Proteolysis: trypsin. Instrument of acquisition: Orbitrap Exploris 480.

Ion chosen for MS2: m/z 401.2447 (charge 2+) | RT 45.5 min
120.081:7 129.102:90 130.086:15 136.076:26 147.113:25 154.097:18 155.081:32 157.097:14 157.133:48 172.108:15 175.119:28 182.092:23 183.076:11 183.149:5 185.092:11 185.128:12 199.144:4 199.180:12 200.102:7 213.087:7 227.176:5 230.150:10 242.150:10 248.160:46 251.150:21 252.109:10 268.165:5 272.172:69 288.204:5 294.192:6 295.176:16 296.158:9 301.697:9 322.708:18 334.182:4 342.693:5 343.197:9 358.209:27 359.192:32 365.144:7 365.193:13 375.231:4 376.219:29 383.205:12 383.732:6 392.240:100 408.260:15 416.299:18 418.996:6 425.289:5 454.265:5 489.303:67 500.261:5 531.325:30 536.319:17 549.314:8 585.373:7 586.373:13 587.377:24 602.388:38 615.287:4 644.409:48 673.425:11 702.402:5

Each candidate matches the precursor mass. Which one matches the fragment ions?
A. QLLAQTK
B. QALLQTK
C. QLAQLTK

B, QALLQTK. Match counts for b and y ions: 5 for A, 8 for B and 5 for C.

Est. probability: 0.99
Assigned peaks:
392.24: precursor-H2O^2+
129.10: y1-H2O
489.30: y4
157.13: int(AL-CO)
248.16: y2
602.39: y5
359.19: y3-NH3
376.22: y3
358.21: y3-H2O
147.11: y1
182.09: b2-H2O
536.32: b5-H2O
295.18: b3-H2O
130.09: y1-NH3
408.26: b4-H2O
172.11: a2
185.13: int(AL)
199.18: int(LL-CO)
183.08: b2-NH3
673.43: y6
242.15: int(LQ)
230.15: y2-H2O
301.70: y5^2+
296.16: b3-NH3
343.20: int(LQT)
200.10: b2
227.18: int(LL)